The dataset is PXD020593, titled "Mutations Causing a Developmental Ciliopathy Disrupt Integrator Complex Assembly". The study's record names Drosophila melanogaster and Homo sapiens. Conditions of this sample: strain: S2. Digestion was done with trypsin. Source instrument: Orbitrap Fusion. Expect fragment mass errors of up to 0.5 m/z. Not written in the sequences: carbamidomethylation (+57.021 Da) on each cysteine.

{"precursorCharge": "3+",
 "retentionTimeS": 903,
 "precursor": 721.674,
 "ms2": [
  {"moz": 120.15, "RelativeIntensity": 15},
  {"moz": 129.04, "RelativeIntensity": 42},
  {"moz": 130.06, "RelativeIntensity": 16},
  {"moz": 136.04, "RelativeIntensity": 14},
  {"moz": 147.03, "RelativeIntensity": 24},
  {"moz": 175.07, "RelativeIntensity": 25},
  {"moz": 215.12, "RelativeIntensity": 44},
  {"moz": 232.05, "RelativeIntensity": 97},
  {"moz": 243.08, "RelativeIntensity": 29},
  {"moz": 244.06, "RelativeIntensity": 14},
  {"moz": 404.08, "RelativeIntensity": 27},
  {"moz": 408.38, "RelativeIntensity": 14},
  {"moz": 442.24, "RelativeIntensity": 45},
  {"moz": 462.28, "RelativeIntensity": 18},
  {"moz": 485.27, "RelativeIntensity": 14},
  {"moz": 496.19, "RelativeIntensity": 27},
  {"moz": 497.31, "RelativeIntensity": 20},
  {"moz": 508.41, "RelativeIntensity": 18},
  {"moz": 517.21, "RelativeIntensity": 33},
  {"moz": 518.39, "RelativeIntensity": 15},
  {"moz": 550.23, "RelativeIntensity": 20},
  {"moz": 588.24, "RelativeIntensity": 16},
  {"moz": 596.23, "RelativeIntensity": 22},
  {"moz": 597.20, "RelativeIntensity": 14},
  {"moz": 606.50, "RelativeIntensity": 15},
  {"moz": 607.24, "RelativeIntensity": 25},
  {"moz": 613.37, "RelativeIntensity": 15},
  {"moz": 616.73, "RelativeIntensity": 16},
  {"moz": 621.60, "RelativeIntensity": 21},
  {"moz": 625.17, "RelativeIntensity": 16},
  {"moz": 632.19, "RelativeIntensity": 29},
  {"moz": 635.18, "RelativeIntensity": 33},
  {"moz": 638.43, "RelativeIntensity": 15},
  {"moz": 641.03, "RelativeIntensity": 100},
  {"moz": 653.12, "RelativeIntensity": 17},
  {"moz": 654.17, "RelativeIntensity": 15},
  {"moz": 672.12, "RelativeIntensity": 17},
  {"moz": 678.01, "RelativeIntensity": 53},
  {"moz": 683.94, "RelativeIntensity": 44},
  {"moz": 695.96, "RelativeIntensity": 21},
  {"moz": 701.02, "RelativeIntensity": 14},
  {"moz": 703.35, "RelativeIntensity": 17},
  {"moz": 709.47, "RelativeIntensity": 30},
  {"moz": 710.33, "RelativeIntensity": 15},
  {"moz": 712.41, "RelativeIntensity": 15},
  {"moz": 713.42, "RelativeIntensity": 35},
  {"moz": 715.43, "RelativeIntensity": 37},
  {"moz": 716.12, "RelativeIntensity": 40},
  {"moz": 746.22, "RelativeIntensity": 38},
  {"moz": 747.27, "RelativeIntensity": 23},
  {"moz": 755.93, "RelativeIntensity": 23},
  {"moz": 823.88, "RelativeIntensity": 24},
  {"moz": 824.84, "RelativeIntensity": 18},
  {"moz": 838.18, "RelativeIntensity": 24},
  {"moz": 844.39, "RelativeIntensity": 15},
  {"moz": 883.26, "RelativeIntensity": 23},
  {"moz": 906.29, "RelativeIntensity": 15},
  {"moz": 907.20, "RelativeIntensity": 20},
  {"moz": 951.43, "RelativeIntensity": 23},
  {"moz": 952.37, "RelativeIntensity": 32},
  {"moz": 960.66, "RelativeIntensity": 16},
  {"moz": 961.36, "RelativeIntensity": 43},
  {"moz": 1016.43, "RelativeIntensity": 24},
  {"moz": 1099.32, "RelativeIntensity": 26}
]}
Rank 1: IEGTDHNAIISEHNDLGN(deam)GR
Confidence: 98%
Modifications: deamidation on N18
Chemical formula: C88H139N29O35
Theoretical neutral mass: 2161.9988 Da
Share of listed intensity explained: 52%
Cleavages seen: 13 of 19
Protein match: F-actin-capping protein subunit alpha (cpa, Q9W2N0)
Protein's organism: Drosophila melanogaster
Measured neutral mass: 2162.000 Da
Annotated peaks:
641.03	b12^2 or y18^3
232.05	y2
442.24	y8^2
683.94	y19^3
215.12	a2
961.36	y18^2
746.22	y7
635.18	b6-H2O
517.21	y5
709.47	b13^2
632.19	y6
243.08	b2
404.08	y4
1099.32	y10
175.07	y1
838.18	b8
823.88	b15^2
883.26	y8
755.93	y14^2
951.43	b9
747.27	y7 13C
550.23	y10^2 or y15^3
653.12	b6
625.17	a6
606.50	b17^3 or y11^2
518.39	y5 13C